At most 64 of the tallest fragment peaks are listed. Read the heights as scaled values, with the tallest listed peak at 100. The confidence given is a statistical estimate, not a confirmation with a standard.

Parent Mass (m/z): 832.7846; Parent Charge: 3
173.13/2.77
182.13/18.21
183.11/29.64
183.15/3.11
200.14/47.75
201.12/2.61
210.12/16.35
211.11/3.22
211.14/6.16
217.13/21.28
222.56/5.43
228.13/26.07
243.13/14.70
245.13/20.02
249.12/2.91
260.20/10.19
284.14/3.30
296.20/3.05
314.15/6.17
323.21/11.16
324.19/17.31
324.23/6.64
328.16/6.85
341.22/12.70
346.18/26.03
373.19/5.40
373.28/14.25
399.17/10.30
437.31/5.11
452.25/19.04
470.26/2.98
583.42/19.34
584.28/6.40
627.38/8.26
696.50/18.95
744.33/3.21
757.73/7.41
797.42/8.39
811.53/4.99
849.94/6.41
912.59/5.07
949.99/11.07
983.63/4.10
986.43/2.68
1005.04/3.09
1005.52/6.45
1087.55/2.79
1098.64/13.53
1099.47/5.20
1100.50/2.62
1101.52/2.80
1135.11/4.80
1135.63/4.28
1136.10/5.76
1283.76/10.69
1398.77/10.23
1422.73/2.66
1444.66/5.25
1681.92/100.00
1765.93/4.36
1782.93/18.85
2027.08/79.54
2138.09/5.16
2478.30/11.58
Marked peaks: [(183.15, "internal-LP-28"), (200.14, "a2"), (210.12, "b2-18"), (211.11, "b2-17"), (211.14, "internal-LP"), (217.13, "internal-PF-28"), (228.13, "b2"), (243.13, "internal-LE"), (245.13, "internal-PF"), (249.12, "internal-FT"), (260.20, "y2"), (284.14, "internal-PW"), (323.21, "b3-18"), (324.19, "b3-17"), (324.23, "internal-LPI"), (328.16, "internal-PFT-18"), (341.22, "b3"), (346.18, "internal-PFT"), (373.28, "y3"), (399.17, "internal-PWD"), (437.31, "internal-LPIL"), (452.25, "b4-18"), (470.26, "b4"), (583.42, "y5"), (584.28, "internal-PWDGK"), (696.50, "y6"), (744.33, "internal-PFTPWD"), (797.42, "b7-18"), (811.53, "y7"), (912.59, "y8"), (983.63, "y9"), (1005.04, "y18-18^2"), (1005.52, "y18-17^2"), (1098.64, "y10"), (1135.11, "y20^2"), (1283.76, "y12"), (1398.77, "y13"), (1681.92, "y15"), (1765.93, "y16-17"), (1782.93, "y16"), (2027.08, "y18"), (2138.09, "y19-18")]
Top candidate: QVLEPFTPWDGKDATDLPILIK (99%)
Modifications: none
Error: +0.3 ppm
Bond coverage: 15 of 21
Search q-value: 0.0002
Observed mass: 2495.332 Da
Termini: one end was not made by the enzyme
Residues the ladder does not order: Q1-V2, P5-F6, P8-W9, G11-K12, P18-I19, I21-K22

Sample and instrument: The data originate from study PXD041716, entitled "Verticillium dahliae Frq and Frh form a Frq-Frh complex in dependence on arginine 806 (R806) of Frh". Source organism: Verticillium dahliae JR2. Sample details: strain: JR2; material: mycelium; medium: simulated xylem medium; time: 2 days; extract: GFP pull-down eluate. enzyme=trypsin. Run on Q Exactive HF. The peak lists were processed by MaxQuant, which moves fragments of known charge to their 1+ m/z.